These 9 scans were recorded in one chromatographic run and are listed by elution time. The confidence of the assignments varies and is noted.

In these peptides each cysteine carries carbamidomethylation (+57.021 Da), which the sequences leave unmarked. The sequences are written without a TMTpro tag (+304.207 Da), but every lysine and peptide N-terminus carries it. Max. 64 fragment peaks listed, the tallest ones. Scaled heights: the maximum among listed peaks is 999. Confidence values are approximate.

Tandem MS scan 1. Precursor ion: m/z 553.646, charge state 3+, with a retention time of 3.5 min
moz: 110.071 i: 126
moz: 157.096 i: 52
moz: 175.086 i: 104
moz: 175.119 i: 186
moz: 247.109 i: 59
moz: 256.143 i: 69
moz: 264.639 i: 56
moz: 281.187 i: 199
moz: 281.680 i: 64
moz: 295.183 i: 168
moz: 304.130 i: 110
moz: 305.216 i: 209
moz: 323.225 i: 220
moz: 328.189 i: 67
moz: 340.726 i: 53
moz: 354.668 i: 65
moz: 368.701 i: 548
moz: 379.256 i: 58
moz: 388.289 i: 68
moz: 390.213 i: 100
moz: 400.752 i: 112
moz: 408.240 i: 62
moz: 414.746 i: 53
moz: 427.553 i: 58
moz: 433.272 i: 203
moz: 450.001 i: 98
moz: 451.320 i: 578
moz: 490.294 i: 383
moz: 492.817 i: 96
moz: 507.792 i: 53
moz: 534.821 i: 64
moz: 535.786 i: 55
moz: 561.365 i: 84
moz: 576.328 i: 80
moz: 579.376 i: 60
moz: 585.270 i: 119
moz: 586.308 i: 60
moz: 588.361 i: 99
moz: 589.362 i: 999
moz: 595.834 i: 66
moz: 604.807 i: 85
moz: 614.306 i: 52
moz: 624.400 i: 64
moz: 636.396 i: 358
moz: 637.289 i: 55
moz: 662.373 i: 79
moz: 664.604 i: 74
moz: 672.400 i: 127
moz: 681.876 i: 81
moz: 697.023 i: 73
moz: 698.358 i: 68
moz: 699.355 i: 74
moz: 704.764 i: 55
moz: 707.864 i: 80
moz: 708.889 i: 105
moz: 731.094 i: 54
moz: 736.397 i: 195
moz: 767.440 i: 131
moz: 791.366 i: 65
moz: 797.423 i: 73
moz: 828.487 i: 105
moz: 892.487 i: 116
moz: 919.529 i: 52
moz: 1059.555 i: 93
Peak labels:
y1 +K: 451.320
y2 +Q: 579.376
y3 +G: 636.396
y4 +M: 767.440
y7^2 +M(ox)VG: 535.786
b1 +Q: 433.272
b2 +G: 490.294
b3 +V: 589.362
b4 +M(ox): 736.397
b6 +VG: 892.487
y2-NH3^2: 281.680
b4-CH4SO: 672.400
b6-CH4SO: 828.487
a3: 561.365
internal GVM(ox): 304.130
cleaved tag: 305.216
ID: QGVM(ox)VGMGQK
Est. probability: 99%
Bonds covered: 8 of 9 | Precursor neutral mass: 1657.916 Da

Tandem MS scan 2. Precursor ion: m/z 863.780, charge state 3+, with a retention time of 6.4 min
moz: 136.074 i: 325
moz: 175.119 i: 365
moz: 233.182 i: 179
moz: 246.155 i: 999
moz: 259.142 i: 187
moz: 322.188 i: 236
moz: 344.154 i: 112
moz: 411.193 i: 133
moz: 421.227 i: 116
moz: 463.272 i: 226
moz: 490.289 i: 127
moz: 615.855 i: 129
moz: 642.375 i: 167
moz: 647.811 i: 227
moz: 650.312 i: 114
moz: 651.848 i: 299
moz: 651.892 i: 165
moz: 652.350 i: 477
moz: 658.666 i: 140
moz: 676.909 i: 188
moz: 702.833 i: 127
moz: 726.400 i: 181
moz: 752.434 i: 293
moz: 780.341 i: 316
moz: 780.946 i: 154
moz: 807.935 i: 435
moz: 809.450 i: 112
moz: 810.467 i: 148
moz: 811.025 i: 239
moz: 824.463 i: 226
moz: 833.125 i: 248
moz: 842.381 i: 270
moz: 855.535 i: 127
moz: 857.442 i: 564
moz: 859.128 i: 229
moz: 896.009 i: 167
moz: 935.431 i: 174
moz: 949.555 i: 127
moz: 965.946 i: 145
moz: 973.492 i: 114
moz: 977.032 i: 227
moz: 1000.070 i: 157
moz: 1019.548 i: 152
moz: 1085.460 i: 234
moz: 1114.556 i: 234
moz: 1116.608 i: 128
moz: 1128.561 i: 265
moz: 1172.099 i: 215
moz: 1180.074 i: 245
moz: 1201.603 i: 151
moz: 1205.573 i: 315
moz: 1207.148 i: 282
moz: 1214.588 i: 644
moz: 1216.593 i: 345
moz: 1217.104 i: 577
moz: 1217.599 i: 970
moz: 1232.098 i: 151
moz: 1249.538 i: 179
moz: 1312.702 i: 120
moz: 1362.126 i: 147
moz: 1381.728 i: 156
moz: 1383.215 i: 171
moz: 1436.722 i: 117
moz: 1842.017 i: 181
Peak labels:
y1 +R: 175.119
y2 +A: 246.155
y10: 1085.460
b12^2: 752.434
b13^2 +G: 780.946
b14^2 +S: 824.463
b19^2: 1114.556
b20^2 +D: 1172.099
y3-NH3: 344.154
b5-NH3: 855.535
precursor-H2O^3: 857.442
imm(Y): 136.074
ID: LQGLRPVGSGAYGSVCSAYDAR picked at isotope +1
Est. probability: 75%
Precursor neutral mass: 2588.318 Da (M+1 peak)

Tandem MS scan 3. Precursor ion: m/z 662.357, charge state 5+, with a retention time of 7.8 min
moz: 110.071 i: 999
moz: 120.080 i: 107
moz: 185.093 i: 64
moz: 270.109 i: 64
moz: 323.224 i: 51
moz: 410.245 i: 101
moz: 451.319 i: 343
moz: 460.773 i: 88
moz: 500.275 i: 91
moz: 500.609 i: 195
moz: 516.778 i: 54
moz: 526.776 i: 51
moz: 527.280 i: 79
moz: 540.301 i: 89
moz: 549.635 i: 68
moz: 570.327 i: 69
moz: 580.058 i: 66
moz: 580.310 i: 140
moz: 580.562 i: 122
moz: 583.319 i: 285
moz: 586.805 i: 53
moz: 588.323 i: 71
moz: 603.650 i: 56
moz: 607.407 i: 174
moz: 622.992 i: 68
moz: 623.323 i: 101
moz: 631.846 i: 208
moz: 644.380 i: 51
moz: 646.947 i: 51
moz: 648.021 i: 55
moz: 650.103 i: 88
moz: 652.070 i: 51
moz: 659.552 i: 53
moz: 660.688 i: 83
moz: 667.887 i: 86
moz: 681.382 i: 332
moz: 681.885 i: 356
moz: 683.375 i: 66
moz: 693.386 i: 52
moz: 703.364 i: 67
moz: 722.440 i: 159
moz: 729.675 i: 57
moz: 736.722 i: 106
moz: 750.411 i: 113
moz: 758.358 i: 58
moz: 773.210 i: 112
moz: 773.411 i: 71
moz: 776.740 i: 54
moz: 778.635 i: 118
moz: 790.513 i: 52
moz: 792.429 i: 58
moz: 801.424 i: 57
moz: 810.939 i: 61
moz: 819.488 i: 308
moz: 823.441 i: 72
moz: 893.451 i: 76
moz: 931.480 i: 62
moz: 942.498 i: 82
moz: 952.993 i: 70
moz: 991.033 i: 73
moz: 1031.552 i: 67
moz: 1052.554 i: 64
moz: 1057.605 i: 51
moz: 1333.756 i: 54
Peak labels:
y1 +K: 451.319
y3 +GV: 607.407
y4 +D: 722.440
y5 +P: 819.488
y5^2: 410.245
y6^2 +T: 460.773
y7 +H: 1057.605
y20^3: 893.451
b6: 1052.554
b6^2: 526.776
b7^2 +L: 583.319
b8^2 +P: 631.846
b9^2 +V: 681.382
b10^3 +H: 500.275
b11^2 +F: 823.441
b12^3 +Y: 603.650
b8-NH3^2: 623.323
internal PDG: 270.109
imm(H): 110.071
imm(F): 120.080
b10^3 M+1: 500.609
b6^2 M+1: 527.280
b9^2 M+1: 681.885
ID: ARPEYMLPVHFYGRVEHTPDGVK picked at isotope +1
Est. probability: 90%
Bonds covered: 14 of 22 | Organism: Homo sapiens | Precursor neutral mass: 3306.749 Da (M+1 peak)

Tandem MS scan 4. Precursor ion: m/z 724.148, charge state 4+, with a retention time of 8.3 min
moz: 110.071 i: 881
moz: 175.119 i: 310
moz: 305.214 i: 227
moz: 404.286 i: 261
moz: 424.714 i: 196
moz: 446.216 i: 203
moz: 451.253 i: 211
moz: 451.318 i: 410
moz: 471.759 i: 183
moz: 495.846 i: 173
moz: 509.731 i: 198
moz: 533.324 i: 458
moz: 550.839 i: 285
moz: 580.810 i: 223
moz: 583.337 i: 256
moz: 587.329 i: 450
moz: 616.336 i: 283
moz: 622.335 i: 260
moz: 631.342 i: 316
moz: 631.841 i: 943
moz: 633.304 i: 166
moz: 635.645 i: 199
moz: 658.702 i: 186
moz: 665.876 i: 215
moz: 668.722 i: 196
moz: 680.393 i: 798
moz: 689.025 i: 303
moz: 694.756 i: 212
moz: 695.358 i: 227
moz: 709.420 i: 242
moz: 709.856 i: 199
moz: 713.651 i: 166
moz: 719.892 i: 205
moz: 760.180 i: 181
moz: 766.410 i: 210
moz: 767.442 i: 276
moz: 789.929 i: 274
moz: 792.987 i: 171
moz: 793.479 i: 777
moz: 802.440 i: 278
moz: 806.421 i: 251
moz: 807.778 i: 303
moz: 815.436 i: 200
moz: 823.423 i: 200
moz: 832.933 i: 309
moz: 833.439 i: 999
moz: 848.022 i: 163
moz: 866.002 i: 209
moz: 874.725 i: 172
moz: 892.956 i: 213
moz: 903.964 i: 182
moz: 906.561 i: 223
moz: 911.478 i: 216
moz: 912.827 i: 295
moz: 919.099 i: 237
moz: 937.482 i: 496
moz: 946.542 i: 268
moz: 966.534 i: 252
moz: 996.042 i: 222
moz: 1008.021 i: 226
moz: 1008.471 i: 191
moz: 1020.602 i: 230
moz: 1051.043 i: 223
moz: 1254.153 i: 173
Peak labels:
y1 +R: 175.119
y5: 587.329
y7 +VQ(deam): 815.436
y11^2: 789.929
y12^2 +S: 833.439
y14^2 +AH: 937.482
y16^2 +LN: 1051.043
b1 +V: 404.286
b2 +E: 533.324
b3 +F: 680.393
b4 +L: 793.479
b5 +L: 906.561
b6 +N: 1020.602
b16^3: 807.778
y13-H2O^2: 892.956
b12-H2O^2: 966.534
precursor-NH3^4: 719.892
imm(H): 110.071
cleaved tag: 305.214
ID: VEFLLNAHSSKDEVQ(deam)NAVQR
Est. probability: 85%
Alternatives: VEFLLNAHSSKDEVQN(deam)AVQR 5%
Same sequence; the site is what is uncertain.
Bonds covered: 12 of 19 | Organism: Homo sapiens | Precursor neutral mass: 2892.563 Da

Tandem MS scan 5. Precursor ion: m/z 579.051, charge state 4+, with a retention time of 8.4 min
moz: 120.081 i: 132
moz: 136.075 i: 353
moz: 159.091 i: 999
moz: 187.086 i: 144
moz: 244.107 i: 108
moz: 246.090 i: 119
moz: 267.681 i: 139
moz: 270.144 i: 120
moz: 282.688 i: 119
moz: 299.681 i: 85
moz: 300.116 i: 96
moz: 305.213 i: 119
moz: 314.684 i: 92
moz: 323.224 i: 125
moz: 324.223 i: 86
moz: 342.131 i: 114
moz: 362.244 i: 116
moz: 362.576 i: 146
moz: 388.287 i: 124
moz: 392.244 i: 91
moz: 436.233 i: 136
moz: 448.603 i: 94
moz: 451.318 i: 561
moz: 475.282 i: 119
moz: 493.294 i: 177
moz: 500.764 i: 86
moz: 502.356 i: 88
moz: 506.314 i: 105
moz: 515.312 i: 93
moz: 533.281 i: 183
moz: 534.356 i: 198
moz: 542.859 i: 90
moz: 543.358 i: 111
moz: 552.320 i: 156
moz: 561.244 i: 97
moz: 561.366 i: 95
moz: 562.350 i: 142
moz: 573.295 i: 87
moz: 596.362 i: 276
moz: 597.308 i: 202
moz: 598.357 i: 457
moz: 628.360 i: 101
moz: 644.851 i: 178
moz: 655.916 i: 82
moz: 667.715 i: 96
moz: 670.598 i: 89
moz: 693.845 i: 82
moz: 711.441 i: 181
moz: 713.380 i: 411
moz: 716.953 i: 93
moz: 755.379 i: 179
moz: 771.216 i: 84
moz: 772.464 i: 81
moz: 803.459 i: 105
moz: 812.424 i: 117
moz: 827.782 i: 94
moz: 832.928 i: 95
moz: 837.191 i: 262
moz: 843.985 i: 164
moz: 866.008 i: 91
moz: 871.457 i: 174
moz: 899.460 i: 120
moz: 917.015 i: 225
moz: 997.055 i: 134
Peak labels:
y1 +K: 451.318
y2 +M(ox): 598.357
y2^2: 299.681
y3 +I: 711.441
b1 +S: 392.244
b2 +T: 493.294
b4 +YG: 713.380
b5 +W: 899.460
y2-CH4SO: 534.356
y2-CH4SO^2: 267.681
b2-H2O: 475.282
a3: 628.360
imm(Y): 136.075
imm(W): 159.091
cleaved tag: 305.213
ID: STYGWTAN(deam)MERIM(ox)K
Est. probability: 90%
Bonds covered: 7 of 13 | Precursor neutral mass: 2312.175 Da

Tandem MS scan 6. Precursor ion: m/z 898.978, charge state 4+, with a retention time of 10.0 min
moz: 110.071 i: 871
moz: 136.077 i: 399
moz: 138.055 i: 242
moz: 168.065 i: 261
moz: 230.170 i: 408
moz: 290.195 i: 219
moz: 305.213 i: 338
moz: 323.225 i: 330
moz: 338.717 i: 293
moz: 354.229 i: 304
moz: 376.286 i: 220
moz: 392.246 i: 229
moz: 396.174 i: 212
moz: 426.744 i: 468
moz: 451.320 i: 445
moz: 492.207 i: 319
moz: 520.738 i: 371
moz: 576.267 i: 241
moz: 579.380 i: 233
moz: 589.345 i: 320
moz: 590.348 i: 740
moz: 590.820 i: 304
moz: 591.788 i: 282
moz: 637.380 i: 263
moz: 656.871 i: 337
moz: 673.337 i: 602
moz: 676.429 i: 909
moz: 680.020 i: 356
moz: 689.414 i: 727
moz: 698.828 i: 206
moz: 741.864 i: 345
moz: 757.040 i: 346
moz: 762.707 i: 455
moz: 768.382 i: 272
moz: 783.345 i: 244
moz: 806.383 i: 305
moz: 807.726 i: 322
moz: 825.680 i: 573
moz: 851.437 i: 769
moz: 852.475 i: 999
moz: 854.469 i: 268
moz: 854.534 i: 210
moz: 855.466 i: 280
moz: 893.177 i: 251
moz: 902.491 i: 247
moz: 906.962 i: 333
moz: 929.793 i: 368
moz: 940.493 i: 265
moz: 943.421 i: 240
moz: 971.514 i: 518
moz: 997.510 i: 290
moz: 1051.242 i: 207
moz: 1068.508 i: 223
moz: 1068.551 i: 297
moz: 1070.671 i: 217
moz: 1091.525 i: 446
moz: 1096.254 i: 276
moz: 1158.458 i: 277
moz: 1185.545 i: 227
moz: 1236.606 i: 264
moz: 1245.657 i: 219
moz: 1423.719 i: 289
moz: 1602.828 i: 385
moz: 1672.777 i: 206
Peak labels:
y1 +K: 451.320
y2 +Q: 579.380
y2^2: 290.195
y3 +P: 676.429
y3^2: 338.717
b3 +LGD: 590.348
b4 +V: 689.414
b5 +Y: 852.475
b19^3: 768.382
internal YVND: 492.207
imm(H): 110.071
imm(Y): 136.077
cleaved tag: 305.213
ID: LGDVYVNDAFGTAHRAHSSMVGVNLPQK picked at isotope +1
Est. probability: 45%
Alternatives: LGDVYVNDAFGTAHRAHSSMVGVN(deam)LPQK 25%; LGDVYVN(deam)DAFGTAHRAHSSMVGVNLPQK 20%
The 1 Da shift has two readings: isotope or deamidation.
Organism: Homo sapiens | Precursor neutral mass: 3591.883 Da (M+1 peak)

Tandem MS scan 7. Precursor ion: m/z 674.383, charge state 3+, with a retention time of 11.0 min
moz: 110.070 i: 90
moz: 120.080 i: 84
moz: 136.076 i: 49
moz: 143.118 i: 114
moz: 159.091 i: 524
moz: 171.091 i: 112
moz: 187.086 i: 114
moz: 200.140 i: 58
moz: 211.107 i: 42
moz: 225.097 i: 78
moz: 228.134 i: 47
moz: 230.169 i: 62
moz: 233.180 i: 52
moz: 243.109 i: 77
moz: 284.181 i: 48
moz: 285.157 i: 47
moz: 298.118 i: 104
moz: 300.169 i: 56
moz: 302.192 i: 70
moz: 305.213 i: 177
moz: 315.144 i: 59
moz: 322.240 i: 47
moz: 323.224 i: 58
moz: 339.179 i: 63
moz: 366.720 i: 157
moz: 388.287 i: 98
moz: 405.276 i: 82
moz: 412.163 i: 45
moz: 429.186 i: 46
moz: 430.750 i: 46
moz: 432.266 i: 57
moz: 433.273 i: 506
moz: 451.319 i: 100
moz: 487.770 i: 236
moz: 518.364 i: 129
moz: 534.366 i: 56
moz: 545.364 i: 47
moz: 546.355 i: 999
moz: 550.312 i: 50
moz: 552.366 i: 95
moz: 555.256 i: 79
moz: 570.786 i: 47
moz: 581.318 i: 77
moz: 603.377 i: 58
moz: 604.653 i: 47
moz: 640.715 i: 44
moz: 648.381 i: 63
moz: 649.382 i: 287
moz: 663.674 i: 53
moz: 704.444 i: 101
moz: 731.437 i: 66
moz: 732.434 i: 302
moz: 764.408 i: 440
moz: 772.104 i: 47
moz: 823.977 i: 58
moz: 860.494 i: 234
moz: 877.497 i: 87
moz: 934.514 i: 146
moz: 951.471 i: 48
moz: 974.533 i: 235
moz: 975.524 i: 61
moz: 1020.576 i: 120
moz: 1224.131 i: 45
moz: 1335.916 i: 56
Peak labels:
y1 +K: 451.319
y2 +T: 552.366
y3 +D(-h2o): 649.382
y4 +D: 764.408
y5 +L: 877.497
y6 +G: 934.514
y8^2 +NL: 581.318
b1 +Q: 433.273
b2 +I: 546.355
b3 +W: 732.434
b4 +Q: 860.494
b5 +N: 974.533
a1: 405.276
a2: 518.364
a3: 704.444
internal NL-CO: 200.140
internal NL: 228.134
internal QN: 243.109
internal NLG: 285.157
internal IW: 300.169
internal WQ: 315.144
internal WQN: 429.186
imm(W): 159.091
cleaved tag: 305.213
ID: QIWQNLGLDD(-h2o)TK
Est. probability: 80%
Alternatives: QIWQNLGLD(-h2o)DTK 5%
Same sequence; the site is what is uncertain.
Organism: Homo sapiens | Precursor neutral mass: 2020.127 Da

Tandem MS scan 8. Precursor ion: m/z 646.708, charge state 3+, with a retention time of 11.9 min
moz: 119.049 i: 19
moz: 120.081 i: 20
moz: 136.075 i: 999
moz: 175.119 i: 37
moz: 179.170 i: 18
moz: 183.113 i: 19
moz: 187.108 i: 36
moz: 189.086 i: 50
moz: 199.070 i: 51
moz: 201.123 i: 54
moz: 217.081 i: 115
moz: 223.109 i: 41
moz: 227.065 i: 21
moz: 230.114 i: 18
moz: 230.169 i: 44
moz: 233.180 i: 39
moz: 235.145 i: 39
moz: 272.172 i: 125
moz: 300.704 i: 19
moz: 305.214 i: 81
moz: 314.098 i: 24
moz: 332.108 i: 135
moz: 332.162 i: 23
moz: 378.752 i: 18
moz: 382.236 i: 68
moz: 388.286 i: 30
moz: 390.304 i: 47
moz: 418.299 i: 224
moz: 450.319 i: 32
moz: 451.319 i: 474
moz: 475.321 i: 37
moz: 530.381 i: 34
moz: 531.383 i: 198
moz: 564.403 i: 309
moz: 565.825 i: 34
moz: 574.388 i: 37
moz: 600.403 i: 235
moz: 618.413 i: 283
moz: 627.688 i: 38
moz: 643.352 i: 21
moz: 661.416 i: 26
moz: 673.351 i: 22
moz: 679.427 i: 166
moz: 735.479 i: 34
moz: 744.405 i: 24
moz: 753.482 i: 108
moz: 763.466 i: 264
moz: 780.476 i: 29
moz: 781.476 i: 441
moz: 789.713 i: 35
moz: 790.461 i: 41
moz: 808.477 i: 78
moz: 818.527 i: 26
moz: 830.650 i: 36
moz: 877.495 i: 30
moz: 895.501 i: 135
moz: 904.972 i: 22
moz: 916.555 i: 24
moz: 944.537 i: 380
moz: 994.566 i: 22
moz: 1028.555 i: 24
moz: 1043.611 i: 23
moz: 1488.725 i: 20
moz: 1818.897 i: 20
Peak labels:
y1 +K: 451.319
y2 +L: 564.403
y3 +D: 679.427
y4 +E: 808.477
y5 +S: 895.501
y6 +V: 994.566
b1 +I: 418.299
b2 +I: 531.383
b3 +S: 618.413
b4 +Y: 781.476
b5 +Y: 944.537
b6 +V: 1043.611
y3-H2O: 661.416
y4-H2O: 790.461
y5-H2O: 877.495
b3-H2O: 600.403
b4-H2O: 763.466
a1: 390.304
a4: 753.482
internal IS-H2O: 183.113
internal VS: 187.108
internal SE-CO: 189.086
internal SE-H2O: 199.070
internal IS: 201.123
internal SE: 217.081
internal SED-H2O: 314.098
internal SED: 332.108
imm(Y): 136.075
cleaved tag: 305.214
ID: IISYYVSEDLK
Est. probability: 99%
Bonds covered: 10 of 10 | Organism: Homo sapiens | Precursor neutral mass: 1937.102 Da

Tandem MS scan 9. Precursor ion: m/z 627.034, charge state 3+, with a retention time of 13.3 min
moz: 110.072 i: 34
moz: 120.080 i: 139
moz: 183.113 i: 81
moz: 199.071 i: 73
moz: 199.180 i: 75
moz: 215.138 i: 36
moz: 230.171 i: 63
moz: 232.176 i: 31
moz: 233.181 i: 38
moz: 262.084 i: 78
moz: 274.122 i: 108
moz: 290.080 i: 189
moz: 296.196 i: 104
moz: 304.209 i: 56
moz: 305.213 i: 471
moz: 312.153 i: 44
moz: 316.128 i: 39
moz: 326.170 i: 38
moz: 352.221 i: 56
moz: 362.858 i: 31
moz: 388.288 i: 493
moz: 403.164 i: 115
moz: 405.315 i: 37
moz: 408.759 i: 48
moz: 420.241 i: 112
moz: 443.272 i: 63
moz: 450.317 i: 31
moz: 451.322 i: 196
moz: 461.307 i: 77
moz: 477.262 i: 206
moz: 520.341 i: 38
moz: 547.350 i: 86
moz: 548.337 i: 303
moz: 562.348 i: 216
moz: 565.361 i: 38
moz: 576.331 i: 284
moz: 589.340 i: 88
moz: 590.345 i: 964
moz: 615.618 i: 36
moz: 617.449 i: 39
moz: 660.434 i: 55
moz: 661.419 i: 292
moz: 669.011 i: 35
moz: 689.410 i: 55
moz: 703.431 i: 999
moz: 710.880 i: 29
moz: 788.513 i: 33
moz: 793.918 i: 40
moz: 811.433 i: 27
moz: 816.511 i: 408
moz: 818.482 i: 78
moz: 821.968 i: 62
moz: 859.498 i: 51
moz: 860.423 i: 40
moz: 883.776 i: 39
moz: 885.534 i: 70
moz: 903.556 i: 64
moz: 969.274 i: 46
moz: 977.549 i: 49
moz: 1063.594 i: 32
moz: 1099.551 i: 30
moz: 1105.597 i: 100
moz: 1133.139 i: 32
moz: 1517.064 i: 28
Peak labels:
y1 +K: 451.322
y2 +N(-nh3): 548.337
y3 +I: 661.419
y5 +EL: 903.556
y6 +C: 1063.594
b1 +D: 420.241
b2 +G: 477.262
b3 +I: 590.345
b4 +I: 703.431
b5 +L: 816.511
b7 +CE: 1105.597
y5-H2O: 885.534
y5-H2O^2: 443.272
a3: 562.348
internal CE-CO: 262.084
internal LC: 274.122
internal CE: 290.080
internal LCE: 403.164
cleaved tag: 305.213
ID: DGIILCELIN(-nh3)K
Est. probability: 70%
Precursor neutral mass: 1878.080 Da

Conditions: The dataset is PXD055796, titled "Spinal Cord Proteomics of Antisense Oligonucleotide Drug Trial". Species: Homo sapiens. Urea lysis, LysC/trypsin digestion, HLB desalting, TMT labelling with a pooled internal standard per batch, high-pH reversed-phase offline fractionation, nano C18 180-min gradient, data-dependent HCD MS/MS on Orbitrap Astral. Sample details: run type: fraction series; material: spinal cord tissue; extract: high-pH reversed-phase peptide fraction; fraction: 05. The enzyme used for digestion was trypsin. Fragmentation: HCD; instrument: Orbitrap Astral.